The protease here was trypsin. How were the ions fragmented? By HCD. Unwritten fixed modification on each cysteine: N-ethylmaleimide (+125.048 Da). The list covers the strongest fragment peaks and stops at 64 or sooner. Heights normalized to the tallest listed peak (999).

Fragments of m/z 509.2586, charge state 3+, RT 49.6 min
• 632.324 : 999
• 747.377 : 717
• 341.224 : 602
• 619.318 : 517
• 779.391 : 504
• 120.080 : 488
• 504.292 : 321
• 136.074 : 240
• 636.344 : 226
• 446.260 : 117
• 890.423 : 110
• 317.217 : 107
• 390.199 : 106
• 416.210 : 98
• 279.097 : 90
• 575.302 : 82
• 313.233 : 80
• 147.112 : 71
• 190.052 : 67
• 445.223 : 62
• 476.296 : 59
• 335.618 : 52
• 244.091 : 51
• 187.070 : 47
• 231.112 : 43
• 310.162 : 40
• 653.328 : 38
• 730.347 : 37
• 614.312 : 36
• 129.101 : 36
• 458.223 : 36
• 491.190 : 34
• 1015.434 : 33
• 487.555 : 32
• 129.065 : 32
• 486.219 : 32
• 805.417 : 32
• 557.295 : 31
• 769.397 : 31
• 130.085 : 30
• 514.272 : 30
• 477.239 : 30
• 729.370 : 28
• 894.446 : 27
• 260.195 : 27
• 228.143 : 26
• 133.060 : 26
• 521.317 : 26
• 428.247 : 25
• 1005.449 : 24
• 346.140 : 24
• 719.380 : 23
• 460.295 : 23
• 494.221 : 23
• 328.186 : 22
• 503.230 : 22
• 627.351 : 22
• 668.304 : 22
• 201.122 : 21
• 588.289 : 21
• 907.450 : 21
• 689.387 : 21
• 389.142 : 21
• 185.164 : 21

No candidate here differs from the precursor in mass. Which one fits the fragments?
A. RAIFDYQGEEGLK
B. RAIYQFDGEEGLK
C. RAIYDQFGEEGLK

Option C.

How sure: 99%
Fragment annotation:
147.112  y1+
260.195  y2+
317.217  y3+
446.260  y4+
575.302  y5+
632.324  y6+
779.391  y7+
390.199  y7++
907.450  y8+
228.143  b2+
504.292  b4+
619.318  b5+
310.162  b5++
747.377  b6+
894.446  b7+
129.101  y1-H2O+
130.085  y1-NH3+
428.247  y4-H2O+
557.295  y5-H2O+
614.312  y6-H2O+
890.423  y8-NH3+
445.223  y8-H2O++
1005.449  y9-NH3+
503.230  y9-NH3++
729.370  b6-H2O+
730.347  b6-NH3+
313.233  a3+
476.296  a4+
719.380  a6+
187.070  int(GE)
244.091  int(DQ)
279.097  int(YD)
120.080  immonium F
136.074  immonium Y